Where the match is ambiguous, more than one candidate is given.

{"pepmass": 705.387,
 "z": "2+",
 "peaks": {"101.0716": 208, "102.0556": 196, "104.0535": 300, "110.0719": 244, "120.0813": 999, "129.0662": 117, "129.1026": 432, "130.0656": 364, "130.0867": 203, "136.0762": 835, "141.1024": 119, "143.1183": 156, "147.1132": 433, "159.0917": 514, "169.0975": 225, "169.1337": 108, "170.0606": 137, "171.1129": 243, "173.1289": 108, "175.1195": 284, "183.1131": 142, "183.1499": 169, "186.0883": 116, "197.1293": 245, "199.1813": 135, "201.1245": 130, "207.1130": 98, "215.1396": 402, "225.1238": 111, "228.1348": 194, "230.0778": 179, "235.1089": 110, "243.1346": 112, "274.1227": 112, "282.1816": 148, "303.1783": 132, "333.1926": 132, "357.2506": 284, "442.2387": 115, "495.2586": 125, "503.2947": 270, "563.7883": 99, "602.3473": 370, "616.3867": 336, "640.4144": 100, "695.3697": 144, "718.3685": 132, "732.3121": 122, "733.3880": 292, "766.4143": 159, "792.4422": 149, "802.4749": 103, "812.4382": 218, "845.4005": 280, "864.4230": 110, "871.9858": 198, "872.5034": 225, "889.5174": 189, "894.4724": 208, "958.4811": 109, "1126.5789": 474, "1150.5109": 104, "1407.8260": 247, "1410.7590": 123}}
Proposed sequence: AVIPAIIYFC[Carbamidomethyl]SR
Certainty: 99%
Formula: C66H104N16O16S
Monoisotopic mass: 1408.7537 Da
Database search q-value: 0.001
Residues the ladder does not order: A1-V2, P4-A5, Y8-S11
Fragment assignments: immonium F = 120.0813; immonium Y = 136.0762; a2 = 143.1183; b2 = 171.1129; y1 = 175.1195; int. IPA = 282.1816; y9++ = 563.7883; y5 = 732.3121; y6 = 845.4005; y7 = 958.4811; y9 = 1126.5789

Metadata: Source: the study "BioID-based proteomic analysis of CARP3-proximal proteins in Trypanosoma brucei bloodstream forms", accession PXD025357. The sample was taken from Trypanosoma brucei. Conditions of this sample: material: cells; time: bloodstream form. enzyme=trypsin. Instrument used: Q Exactive. Where isotope peaks gave a fragment's charge, it was converted to its singly charged m/z.